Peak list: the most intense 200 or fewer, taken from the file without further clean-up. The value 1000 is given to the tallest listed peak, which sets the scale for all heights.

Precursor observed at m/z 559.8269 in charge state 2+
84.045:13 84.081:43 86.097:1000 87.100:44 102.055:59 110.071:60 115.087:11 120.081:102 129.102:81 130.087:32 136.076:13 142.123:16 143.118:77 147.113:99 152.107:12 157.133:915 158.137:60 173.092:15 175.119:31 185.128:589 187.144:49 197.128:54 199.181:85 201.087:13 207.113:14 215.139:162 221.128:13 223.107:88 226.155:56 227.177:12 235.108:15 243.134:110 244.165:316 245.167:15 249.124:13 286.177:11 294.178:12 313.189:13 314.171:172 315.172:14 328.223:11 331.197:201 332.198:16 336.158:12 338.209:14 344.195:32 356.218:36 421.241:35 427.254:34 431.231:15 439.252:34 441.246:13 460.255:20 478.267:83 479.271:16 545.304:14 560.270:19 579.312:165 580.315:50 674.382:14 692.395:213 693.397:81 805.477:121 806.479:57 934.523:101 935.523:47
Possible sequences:
1. AIELSMTLIK 50%
Precursor neutral mass: 1117.639 Da
Interpreted peaks: 84.045 -> immonium E-H2O | 84.081 -> immonium K-NH3 | 86.097 -> immonium L/I | 87.100 -> immonium L/I iso1 | 102.055 -> immonium E | 129.102 -> y1-H2O | 130.087 -> y1-NH3 | 147.113 -> y1 | 157.133 -> a2 | 158.137 -> a2 iso1 | 185.128 -> b2 | 187.144 -> int. TL-CO | 197.128 -> int. TL-H2O | 199.181 -> int. LI-CO | 215.139 -> int. TL | 227.177 -> int. LI | 243.134 -> int. IE | 286.177 -> a3 | 294.178 -> y5-H2O²⁺ | 314.171 -> b3 | 315.172 -> b3 iso1 | 328.223 -> int. TLI | 338.209 -> int. IEL-H2O | 356.218 -> int. IEL | 427.254 -> b4 | 674.382 -> y6-H2O | 692.395 -> y6 | 693.397 -> y6 iso1 | 805.477 -> y7 | 806.479 -> y7 iso1 | 934.523 -> y8 | 935.523 -> y8 iso1

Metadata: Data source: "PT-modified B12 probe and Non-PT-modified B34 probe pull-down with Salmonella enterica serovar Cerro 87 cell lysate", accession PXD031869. The sample analysed here came from Salmonella enterica subsp. enterica serovar Cerro. Sample details: strain: Cerro 87; material: cell lysate pull-down; medium: LB; treatment: PT-modified DNA probe B12 pull-down. Proteins were subjected to digestion with trypsin. Data acquired on Q Exactive.